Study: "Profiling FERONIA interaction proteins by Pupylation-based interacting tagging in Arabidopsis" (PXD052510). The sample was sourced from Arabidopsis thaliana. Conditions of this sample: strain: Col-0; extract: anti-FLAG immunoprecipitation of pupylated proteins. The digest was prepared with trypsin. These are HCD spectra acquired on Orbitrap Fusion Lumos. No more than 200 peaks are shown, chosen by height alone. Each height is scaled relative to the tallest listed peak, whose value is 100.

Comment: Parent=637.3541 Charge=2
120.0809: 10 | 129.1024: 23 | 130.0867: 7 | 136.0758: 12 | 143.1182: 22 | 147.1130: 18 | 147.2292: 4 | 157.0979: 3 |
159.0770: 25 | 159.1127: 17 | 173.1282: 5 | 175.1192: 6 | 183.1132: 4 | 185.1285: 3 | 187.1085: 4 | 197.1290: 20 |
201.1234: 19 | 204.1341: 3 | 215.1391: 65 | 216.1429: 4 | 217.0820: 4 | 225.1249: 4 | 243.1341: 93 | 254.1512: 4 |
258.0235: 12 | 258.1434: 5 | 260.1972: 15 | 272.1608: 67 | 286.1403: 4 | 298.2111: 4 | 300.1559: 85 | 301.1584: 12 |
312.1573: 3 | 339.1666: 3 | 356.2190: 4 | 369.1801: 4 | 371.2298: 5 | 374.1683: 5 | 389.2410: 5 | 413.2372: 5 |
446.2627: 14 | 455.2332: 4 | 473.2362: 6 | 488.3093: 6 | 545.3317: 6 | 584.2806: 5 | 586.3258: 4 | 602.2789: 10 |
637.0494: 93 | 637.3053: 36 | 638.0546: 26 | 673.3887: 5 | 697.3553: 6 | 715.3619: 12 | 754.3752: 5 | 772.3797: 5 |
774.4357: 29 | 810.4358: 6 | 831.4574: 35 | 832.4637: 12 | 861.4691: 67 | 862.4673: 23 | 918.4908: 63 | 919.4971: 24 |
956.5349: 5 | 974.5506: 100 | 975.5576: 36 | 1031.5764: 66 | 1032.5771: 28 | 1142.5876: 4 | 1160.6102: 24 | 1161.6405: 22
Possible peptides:
* IELSGTQVE(+57.02)IK: weak
Neutral mass: 1272.694 Da
Ions assigned: y1-H2O (129.1024), y1-NH3 (130.0867), y1 (147.1130), internal GT (159.0770), internal LS-CO (173.1282), internal LS-H2O (183.1132), internal LS (201.1234), a2 (215.1391), a2 iso1 (216.1429), b2-H2O (225.1249), b2 (243.1341), internal LSG (258.1434), y2 (260.1972), internal E(+57.02)I-CO (272.1608), internal VE(+57.02) (286.1403), internal E(+57.02)I (300.1559), internal E(+57.02)I iso1 (301.1584), b3 (356.2190), internal SGTQ (374.1683), y3 (446.2627), y4 (545.3317), y5 (673.3887), y6 (774.4357), b8-H2O (810.4358), y7 (831.4574), y7 iso1 (832.4637), y8 (918.4908), y8 iso1 (919.4971), y9 (1031.5764), y9 iso1 (1032.5771), y10 (1160.6102)